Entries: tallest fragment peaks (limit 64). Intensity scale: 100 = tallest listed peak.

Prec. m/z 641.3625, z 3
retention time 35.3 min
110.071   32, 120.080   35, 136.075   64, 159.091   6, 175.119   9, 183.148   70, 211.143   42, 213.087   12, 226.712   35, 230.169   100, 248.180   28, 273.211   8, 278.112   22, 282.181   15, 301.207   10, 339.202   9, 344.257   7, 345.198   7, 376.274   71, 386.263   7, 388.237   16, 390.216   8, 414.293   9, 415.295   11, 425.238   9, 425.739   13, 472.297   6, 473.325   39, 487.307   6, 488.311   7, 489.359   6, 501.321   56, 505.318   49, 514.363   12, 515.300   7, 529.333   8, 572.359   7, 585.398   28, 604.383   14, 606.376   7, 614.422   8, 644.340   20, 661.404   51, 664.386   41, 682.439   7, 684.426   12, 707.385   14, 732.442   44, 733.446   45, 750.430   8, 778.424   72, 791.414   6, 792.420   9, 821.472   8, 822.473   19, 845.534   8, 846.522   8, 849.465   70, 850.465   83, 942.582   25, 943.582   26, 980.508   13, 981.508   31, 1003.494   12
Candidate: [TMT6plex]-ASIYNAMPLAGVEK[TMT6plex] (99%)
Calculated mass: 1921.0749 Da
Bonds covered: 13 of 13
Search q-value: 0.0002
Fragment matches: 136.075 Y immonium | 183.148 int PL-CO | 211.143 int PL | 230.169 tag ion | 273.211 a1 | 278.112 int YN | 282.181 int PLA | 301.207 b1 | 339.202 int PLAG | 376.274 y1 | 388.237 b2 | 473.325 a3 | 487.307 y2-H2O | 501.321 b3 | 505.318 y2 | 604.383 y3 | 661.404 y4 | 664.386 b4 | 732.442 y5 | 750.430 a5 | 778.424 b5 | 821.472 a6 | 845.534 y6 | 846.522 y6 iso1 | 849.465 b6 | 942.582 y7 | 943.582 y7 iso1 | 980.508 b7

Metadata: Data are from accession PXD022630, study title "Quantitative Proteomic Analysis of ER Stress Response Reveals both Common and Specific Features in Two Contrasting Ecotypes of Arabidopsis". Sample: Arabidopsis thaliana. Conditions of this sample: material: whole seedlings. The protease here was trypsin. The spectra come from Q Exactive, and fragmentation was by HCD.